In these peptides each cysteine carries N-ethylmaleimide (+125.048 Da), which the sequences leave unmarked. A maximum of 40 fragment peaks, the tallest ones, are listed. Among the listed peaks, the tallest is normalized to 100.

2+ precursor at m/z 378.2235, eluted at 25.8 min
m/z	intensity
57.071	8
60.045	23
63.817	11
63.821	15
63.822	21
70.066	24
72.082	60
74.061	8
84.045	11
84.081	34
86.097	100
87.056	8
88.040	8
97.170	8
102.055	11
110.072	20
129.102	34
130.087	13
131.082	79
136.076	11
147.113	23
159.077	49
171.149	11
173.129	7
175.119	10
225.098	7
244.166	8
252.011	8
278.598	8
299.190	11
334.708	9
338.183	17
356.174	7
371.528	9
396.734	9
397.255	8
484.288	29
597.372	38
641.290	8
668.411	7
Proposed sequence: SALSHIK, probability 50% / SALSHLK, probability 50%
Observed mass: 754.432 Da
Annotated peaks (best match): 147.11 -> y1; 397.26 -> y3; 484.29 -> y4; 597.37 -> y5; 299.19 -> y5²⁺; 668.41 -> y6; 334.71 -> y6²⁺; 159.08 -> b2; 129.10 -> y1-H2O; 130.09 -> y1-NH3; 60.05 -> a1; 131.08 -> a2; 244.17 -> a3; 225.10 -> int(SH); 338.18 -> int(LSH); 84.08 -> K-NH3 immonium; 86.10 -> L/I immonium; 110.07 -> H immonium

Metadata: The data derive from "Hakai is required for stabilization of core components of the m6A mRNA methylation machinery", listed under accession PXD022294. organism=Drosophila melanogaster. Experimental condition: strain: S2R+; material: cells; genotype: control knockdown (lacZ dsRNA). The protease here was trypsin. Spectra from Q Exactive Plus, fragmentation method HCD.